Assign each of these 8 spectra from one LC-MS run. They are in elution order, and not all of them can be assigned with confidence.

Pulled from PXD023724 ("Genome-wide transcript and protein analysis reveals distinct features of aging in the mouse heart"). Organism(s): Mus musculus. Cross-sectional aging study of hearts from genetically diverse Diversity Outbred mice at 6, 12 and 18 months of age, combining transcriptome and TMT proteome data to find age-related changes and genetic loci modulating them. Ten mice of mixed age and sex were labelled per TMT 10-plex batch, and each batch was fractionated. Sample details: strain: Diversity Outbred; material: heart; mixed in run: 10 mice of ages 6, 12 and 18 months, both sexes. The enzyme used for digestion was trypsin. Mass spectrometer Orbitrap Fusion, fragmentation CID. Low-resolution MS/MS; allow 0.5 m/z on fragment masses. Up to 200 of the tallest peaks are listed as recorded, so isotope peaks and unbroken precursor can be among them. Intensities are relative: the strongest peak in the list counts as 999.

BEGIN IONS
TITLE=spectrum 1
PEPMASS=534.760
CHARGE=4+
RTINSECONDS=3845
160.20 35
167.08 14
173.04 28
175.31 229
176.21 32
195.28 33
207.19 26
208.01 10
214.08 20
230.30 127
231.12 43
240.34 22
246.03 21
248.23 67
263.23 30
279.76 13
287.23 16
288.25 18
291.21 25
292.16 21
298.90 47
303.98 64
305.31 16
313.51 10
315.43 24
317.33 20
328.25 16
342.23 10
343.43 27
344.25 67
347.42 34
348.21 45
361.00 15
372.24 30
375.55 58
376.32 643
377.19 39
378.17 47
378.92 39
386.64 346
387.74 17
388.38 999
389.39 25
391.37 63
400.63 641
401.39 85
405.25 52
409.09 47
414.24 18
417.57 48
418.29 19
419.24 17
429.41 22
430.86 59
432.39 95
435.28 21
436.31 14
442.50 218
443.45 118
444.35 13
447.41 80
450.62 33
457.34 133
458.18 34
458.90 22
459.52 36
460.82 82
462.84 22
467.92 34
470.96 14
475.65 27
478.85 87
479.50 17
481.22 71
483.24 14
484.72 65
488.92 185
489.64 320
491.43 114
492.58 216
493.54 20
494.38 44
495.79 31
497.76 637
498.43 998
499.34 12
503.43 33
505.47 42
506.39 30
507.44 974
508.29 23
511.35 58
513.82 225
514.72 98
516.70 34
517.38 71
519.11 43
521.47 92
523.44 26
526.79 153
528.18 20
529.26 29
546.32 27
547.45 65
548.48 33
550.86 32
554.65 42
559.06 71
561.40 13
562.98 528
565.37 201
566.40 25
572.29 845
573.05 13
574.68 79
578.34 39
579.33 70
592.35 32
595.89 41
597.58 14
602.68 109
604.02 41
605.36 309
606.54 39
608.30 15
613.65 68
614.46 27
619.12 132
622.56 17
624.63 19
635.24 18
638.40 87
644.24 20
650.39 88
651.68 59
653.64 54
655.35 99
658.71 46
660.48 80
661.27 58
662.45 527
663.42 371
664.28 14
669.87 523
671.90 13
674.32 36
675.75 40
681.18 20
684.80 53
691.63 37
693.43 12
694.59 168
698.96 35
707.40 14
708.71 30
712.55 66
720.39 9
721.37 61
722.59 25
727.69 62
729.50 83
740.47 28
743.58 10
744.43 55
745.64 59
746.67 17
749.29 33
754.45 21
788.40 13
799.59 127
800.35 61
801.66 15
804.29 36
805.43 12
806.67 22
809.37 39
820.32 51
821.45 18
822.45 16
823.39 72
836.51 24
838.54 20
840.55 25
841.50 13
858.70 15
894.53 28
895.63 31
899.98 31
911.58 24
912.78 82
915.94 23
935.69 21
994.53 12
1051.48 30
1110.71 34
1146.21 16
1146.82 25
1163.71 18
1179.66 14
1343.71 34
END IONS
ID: [+229.1629]-IVYGHLDDPANQEIER and a calcium ion in place of two protons (+37.947 Da), position not fixed by the fragments
Est. probability: 90%
Matched peaks: 175.31 [y1], 343.43 [b1], 400.63 [b5²⁺], 442.50 [b2], 488.92 [y8-H2O²⁺], 492.58 [y12³⁺], 497.76 [y8²⁺], 562.98 [b8-H2O²⁺], 572.29 [b8²⁺], 605.36 [b3], 606.54 [b3+i], 662.45 [b4], 799.59 [b5], 912.78 [b6]

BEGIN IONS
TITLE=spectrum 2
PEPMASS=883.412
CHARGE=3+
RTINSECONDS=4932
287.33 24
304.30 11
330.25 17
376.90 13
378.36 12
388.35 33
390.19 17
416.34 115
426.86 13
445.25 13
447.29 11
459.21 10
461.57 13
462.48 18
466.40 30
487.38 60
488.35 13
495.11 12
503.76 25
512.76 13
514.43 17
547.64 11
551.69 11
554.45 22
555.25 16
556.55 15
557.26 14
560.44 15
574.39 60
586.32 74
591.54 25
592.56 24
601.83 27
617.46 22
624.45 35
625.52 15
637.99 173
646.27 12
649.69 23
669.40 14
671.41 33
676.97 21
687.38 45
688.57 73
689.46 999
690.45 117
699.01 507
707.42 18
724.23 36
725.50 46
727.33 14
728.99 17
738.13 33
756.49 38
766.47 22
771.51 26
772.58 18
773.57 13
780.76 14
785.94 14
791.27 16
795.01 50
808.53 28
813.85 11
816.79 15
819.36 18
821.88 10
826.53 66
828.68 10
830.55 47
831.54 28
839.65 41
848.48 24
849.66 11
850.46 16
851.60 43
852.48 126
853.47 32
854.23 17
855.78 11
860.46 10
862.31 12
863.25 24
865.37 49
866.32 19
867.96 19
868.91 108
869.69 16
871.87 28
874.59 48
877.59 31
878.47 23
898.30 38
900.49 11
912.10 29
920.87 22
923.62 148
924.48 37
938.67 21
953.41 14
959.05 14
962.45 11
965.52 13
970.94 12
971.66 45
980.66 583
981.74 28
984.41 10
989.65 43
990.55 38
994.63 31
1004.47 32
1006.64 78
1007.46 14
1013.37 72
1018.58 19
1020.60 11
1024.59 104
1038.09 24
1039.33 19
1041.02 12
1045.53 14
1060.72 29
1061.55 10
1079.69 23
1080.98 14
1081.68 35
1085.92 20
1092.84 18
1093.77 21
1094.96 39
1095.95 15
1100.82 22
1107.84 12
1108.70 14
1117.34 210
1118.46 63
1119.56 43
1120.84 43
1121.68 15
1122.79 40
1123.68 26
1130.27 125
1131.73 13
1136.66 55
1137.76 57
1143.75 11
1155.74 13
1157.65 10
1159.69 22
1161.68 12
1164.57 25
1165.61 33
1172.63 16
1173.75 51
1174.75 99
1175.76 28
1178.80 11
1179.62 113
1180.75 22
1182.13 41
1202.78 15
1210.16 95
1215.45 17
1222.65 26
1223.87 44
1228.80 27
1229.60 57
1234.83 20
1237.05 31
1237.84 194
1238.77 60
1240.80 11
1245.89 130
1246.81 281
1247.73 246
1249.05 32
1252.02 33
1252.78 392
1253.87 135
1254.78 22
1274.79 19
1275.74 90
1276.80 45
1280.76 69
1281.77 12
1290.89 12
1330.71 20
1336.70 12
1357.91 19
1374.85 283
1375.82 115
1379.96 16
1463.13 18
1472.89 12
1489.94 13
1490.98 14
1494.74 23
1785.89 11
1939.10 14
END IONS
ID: [+229.1629]-GEASDYATLDVTGGAYTTYASQR and a sodium ion in place of a proton (+21.982 Da), position not fixed by the fragments
Est. probability: 90%
Matched peaks: 287.33 [b1], 388.35 [a2], 416.34 [b2], 487.38 [b3], 488.35 [b3+i], 574.39 [b4], 624.45 [y5], 625.52 [y5+i], 637.99 [b10²⁺], 671.41 [b5-H2O], 689.46 [b5], 690.45 [b5+i], 725.50 [y6], 756.49 [y14²⁺], 766.47 [b13²⁺], 795.01 [b14²⁺], 808.53 [y7-H2O], 826.53 [y7], 830.55 [b15²⁺], 852.48 [b6], 853.47 [b6+i], 912.10 [b16²⁺], 923.62 [b7], 924.48 [b7+i], 980.66 [y18²⁺], 989.65 [y8], 1006.64 [b8-H2O], 1007.46 [b8-H2O+i], 1024.59 [b8], 1038.09 [y19²⁺], 1060.72 [y9], 1061.55 [y9+i], 1081.68 [y20²⁺], 1117.34 [y21²⁺], 1130.27 [b20²⁺], 1137.76 [b9], 1174.75 [y11], 1175.76 [y11+i], 1237.84 [b22²⁺], 1275.74 [y12], 1276.80 [y12+i], 1374.85 [y13], 1375.82 [y13+i]

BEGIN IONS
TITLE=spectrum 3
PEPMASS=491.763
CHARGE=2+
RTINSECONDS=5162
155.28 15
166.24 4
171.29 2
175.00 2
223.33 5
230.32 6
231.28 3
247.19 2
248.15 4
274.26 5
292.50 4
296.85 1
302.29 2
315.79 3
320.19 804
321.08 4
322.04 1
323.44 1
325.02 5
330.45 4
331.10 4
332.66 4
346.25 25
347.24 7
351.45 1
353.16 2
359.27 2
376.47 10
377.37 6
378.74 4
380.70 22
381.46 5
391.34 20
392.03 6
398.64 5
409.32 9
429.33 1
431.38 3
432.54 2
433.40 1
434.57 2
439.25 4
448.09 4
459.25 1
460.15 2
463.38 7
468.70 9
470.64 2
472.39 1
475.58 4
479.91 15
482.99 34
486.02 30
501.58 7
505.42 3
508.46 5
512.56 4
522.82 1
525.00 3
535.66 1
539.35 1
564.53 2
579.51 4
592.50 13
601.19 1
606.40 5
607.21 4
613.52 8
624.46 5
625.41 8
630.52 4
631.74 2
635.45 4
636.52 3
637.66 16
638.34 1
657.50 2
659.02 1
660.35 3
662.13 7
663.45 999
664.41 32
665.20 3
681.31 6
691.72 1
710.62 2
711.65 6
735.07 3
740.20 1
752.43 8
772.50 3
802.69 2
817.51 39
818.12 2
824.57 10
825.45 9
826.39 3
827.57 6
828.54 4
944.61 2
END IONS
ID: [+229.1629]-TFGGAPGF
Est. probability: 80%
Matched peaks: 320.19 [y3], 391.34 [y4], 482.99 [prec-H2O²⁺], 663.45 [b5], 664.41 [b5+i], 817.51 [b7]

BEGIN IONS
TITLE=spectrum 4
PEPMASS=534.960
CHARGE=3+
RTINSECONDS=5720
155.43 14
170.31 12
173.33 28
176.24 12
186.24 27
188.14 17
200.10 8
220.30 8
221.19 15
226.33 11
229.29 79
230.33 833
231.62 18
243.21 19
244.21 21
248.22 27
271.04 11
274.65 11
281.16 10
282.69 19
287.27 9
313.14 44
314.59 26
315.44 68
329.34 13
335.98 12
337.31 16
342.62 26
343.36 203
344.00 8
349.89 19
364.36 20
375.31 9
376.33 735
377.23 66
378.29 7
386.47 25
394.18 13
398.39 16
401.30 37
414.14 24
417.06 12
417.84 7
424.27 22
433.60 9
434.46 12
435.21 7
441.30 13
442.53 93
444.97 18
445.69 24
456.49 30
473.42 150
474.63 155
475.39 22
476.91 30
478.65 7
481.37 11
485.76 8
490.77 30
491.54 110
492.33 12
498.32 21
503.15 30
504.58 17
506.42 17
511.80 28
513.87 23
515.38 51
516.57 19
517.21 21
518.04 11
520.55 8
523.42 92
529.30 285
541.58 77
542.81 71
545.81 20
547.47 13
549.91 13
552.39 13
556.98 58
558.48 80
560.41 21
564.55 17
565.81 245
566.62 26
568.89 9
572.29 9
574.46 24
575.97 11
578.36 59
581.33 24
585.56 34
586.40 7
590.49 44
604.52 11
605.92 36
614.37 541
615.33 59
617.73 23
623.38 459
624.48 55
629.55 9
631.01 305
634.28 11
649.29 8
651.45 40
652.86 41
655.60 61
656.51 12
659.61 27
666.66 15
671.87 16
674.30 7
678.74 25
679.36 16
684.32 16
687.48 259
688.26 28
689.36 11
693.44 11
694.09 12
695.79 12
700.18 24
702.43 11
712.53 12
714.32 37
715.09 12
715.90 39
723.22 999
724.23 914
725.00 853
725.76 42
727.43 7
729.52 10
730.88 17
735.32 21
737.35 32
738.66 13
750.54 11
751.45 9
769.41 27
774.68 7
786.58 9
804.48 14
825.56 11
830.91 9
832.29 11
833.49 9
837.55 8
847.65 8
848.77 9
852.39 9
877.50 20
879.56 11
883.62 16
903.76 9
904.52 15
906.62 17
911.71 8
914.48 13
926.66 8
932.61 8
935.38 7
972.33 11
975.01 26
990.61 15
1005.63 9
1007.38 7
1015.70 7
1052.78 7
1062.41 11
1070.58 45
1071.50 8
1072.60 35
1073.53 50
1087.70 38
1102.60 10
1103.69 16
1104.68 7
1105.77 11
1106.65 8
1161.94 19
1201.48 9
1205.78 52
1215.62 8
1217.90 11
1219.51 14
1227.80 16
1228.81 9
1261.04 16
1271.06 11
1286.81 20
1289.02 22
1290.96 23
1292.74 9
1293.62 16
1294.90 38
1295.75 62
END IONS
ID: no peptide assigned

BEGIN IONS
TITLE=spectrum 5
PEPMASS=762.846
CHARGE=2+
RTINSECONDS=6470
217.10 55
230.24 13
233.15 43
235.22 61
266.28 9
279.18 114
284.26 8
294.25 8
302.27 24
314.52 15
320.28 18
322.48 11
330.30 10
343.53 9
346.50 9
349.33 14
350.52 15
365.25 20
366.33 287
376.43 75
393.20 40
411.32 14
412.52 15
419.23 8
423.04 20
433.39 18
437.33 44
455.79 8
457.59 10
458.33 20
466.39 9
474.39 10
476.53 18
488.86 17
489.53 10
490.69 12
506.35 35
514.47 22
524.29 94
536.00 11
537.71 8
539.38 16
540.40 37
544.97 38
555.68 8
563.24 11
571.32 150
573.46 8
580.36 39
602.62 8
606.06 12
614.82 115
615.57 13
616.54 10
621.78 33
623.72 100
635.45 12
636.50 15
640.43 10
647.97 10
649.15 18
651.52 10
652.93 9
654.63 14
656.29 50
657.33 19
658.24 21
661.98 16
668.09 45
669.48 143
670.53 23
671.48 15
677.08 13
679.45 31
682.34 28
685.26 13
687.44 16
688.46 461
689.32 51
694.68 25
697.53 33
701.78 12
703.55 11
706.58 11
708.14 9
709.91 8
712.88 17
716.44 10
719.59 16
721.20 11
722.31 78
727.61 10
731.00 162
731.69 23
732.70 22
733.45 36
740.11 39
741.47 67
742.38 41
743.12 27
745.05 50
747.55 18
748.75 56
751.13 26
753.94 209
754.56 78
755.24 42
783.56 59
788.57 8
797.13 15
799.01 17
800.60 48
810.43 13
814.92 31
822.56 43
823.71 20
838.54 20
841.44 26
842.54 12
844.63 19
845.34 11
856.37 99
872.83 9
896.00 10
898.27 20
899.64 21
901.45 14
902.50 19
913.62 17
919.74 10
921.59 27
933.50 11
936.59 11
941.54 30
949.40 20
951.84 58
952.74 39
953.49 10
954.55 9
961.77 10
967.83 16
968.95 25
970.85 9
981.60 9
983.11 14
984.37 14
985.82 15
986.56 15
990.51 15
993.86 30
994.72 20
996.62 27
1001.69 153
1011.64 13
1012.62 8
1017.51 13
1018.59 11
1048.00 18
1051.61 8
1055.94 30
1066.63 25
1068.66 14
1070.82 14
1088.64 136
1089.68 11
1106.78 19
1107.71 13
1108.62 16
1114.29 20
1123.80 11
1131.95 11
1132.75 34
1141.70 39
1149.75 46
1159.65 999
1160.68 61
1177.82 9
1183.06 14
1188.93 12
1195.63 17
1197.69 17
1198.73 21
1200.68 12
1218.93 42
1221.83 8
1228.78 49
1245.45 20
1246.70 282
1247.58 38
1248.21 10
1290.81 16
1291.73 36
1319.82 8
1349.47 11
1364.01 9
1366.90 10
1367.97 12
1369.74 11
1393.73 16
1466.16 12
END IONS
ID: [+229.1629]-YFENW[+31.9898]SASM[+15.9949]I
Est. probability: 90%
Explained intensity: 39%
Bonds covered: 7 of 9
Matched peaks: 279.18 [y2], 366.33 [y3], 437.33 [y4], 506.35 [y5-H2O], 524.29 [y5], 540.40 [b2], 669.48 [b3], 670.53 [b3+i], 753.94 [prec-H2O²⁺], 783.56 [b4], 838.54 [y7-H2O], 856.37 [y7], 1001.69 [b5], 1088.64 [b6], 1089.68 [b6+i], 1141.70 [b7-H2O], 1159.65 [b7], 1160.68 [b7+i], 1246.70 [b8], 1247.58 [b8+i]

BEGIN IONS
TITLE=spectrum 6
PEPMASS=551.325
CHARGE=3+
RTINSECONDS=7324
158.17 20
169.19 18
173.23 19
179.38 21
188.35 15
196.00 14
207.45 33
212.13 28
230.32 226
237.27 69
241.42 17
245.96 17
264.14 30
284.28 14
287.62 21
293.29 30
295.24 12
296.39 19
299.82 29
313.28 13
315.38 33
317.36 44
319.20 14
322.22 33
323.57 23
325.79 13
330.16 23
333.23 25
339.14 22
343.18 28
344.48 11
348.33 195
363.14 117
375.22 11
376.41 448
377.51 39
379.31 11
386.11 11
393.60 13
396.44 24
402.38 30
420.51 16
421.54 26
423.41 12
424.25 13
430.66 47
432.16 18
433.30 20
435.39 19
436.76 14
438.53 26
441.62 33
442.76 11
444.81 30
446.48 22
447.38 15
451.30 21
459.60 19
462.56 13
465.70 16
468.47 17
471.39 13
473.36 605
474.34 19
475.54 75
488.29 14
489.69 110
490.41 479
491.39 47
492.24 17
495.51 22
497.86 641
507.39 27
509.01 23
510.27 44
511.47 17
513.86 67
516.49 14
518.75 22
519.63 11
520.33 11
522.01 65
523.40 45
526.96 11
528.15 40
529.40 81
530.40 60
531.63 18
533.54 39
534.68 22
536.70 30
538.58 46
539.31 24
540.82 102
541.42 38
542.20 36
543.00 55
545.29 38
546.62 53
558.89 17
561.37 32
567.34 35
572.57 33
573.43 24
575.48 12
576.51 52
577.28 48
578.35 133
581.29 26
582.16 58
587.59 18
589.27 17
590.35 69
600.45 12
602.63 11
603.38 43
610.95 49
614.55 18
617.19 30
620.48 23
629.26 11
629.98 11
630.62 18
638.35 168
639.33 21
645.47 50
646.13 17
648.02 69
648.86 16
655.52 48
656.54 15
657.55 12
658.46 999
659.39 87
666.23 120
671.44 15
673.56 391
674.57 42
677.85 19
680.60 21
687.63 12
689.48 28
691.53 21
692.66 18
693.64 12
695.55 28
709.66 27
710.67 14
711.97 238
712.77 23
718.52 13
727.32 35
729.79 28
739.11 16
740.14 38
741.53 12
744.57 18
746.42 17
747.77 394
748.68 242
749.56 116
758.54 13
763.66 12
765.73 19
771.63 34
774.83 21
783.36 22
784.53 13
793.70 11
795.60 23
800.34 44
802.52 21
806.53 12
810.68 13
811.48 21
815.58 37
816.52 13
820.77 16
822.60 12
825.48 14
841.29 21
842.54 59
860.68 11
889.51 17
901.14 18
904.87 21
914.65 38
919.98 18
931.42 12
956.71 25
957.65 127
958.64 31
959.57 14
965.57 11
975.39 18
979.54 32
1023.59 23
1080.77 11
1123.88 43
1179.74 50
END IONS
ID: [+229.1629]-SLVEIADTVPK[+229.1629], carrying a sodium ion in place of a proton (+21.982 Da) at an undetermined site
Est. probability: 90%
Matched peaks: 376.41 [y1], 377.51 [y1+i], 402.38 [a2], 473.36 [y2], 474.34 [y2+i], 490.41 [b7²⁺], 497.86 [y7²⁺], 529.40 [b3], 540.82 [b8²⁺], 655.52 [y4-H2O], 656.54 [y4-H2O+i], 658.46 [b4], 659.39 [b4+i], 673.56 [y4], 674.57 [y4+i], 771.63 [b5], 842.54 [b6], 979.54 [b7], 1179.74 [b9]

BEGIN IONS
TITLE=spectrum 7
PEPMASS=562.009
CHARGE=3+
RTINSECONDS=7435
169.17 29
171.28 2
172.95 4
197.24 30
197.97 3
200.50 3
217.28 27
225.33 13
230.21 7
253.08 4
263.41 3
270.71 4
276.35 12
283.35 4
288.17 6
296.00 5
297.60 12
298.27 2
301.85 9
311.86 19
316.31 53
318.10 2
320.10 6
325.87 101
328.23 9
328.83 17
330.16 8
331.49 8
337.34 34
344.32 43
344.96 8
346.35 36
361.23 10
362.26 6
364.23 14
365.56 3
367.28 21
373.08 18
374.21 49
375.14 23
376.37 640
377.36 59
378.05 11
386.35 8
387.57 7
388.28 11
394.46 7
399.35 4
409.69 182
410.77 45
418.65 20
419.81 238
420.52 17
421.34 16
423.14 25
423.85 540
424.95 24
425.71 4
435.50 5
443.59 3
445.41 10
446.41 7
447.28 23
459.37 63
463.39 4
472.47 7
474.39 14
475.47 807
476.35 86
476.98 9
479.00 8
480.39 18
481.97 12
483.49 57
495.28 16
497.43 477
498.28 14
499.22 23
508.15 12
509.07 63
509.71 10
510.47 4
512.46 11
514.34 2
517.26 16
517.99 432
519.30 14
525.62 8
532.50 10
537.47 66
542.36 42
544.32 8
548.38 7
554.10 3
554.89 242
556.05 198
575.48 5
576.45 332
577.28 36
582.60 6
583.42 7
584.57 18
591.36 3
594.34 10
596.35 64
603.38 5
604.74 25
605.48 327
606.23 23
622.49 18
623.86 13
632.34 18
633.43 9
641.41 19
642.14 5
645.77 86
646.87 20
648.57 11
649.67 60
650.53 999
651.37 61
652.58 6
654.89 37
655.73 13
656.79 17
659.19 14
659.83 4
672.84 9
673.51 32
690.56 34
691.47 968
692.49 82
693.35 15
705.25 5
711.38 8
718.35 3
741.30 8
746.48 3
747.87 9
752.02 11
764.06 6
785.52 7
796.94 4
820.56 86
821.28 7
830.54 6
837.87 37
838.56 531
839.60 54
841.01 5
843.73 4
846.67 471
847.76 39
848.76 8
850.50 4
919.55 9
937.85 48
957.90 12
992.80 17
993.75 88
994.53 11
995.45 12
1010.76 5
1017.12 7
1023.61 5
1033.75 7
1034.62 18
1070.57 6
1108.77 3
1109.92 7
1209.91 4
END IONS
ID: [+229.1629]-HLGLPVFN[+0.9840]TVK[+229.1629]
Est. probability: 99%
Explained intensity: 76%
Bonds covered: 8 of 10
Matched peaks: 325.87 [b4²⁺], 346.35 [y4²⁺], 367.28 [b1], 376.37 [y1], 377.36 [y1+i], 419.81 [y5²⁺], 423.85 [b6²⁺], 475.47 [y2], 476.35 [y2+i], 497.43 [b7²⁺], 517.99 [y7²⁺], 537.47 [b3], 554.89 [b8²⁺], 576.45 [y3], 577.28 [y3+i], 605.48 [b9²⁺], 650.53 [b4], 651.37 [b4+i], 654.89 [b10²⁺], 673.51 [y4-H2O], 691.47 [y4], 692.49 [y4+i], 820.56 [y5-H2O], 838.56 [y5], 839.60 [y5+i], 846.67 [b6], 847.76 [b6+i], 993.75 [b7]

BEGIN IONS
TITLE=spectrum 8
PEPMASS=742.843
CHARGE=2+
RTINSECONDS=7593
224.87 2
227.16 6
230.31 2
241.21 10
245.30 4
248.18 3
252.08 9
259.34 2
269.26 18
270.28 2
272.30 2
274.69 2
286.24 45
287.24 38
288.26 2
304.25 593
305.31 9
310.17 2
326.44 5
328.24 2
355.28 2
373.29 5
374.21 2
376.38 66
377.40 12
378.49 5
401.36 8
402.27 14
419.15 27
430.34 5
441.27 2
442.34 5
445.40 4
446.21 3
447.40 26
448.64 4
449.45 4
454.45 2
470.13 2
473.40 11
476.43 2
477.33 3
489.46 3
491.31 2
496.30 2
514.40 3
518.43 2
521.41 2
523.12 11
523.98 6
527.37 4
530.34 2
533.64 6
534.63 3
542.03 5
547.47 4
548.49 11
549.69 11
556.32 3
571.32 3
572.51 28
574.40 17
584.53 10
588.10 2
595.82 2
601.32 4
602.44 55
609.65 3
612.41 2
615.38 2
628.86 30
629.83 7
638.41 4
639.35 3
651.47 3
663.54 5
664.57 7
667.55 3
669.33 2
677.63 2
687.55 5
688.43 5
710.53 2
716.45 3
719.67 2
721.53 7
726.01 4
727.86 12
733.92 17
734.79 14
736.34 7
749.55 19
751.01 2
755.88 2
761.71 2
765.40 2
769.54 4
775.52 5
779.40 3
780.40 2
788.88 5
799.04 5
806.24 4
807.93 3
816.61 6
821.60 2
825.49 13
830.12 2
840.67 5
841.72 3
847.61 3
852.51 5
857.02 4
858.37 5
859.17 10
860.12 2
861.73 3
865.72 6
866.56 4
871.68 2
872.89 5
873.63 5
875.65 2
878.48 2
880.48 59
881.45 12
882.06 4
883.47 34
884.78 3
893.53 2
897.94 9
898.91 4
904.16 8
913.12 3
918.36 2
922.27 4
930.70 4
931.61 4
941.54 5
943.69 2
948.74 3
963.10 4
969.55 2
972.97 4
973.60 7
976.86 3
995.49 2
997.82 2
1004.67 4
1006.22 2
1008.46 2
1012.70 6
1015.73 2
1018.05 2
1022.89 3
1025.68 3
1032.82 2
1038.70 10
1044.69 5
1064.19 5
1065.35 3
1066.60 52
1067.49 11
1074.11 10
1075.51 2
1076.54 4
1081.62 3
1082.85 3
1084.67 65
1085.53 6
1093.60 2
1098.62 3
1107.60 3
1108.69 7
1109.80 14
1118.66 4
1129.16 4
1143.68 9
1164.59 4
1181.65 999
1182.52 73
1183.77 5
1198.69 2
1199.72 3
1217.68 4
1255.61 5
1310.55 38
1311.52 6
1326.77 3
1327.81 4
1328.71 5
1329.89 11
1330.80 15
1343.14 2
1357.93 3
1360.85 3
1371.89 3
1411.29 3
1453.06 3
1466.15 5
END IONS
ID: [+229.1629]-GWEFMWN[+0.9840]ER
Est. probability: 99%
Explained intensity: 65%
Bonds covered: 5 of 8
Matched peaks: 286.24 [y2-H2O], 304.25 [y2], 419.15 [y3], 602.44 [b3], 880.48 [b5], 881.45 [b5+i], 883.47 [y6], 1066.60 [b6], 1067.49 [b6+i], 1181.65 [b7], 1182.52 [b7+i], 1310.55 [b8], 1311.52 [b8+i]